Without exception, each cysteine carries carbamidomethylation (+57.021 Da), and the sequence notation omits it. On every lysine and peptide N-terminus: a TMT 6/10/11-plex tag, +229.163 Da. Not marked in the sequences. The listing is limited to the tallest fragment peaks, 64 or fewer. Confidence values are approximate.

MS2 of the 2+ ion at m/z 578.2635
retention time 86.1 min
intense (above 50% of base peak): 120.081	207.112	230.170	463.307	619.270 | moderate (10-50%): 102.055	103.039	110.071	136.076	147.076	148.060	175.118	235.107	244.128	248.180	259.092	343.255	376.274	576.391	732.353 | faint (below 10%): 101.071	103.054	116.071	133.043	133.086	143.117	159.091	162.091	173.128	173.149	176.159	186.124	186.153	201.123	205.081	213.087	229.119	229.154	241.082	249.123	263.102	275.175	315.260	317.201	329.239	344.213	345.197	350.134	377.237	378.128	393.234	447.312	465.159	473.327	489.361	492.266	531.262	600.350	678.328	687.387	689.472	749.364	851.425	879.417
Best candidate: NCDLFEE
Confidence: fairly confident, 95%
Modified residues: only the fixed ones
Calculated mass: 1154.5117 Da
Intensity explained: 39%
Bond coverage: 5 of 6
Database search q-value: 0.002
Taxon: Equus caballus
Observed mass: 1154.512 Da
Specificity: one end was not made by the enzyme
Order not shown by the fragments: C2-D3
Peak annotations:
ion	m/z
imm. E	102.055
imm. F	120.081
imm. C(cam)	133.043
y1	148.060
tag ion	230.170
y2-H2O	259.092
b1	344.213
b3	619.270
b4	732.353
a5	851.425
b5	879.417

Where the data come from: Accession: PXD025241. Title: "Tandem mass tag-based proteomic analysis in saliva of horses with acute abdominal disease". In terms of species, the sample is from Equus caballus. Sample conditions: material: saliva; mixed conditions: acute abdominal disease and healthy horses with pooled internal standard. Digestion was done with trypsin. Note that the instrument was Q Exactive Plus.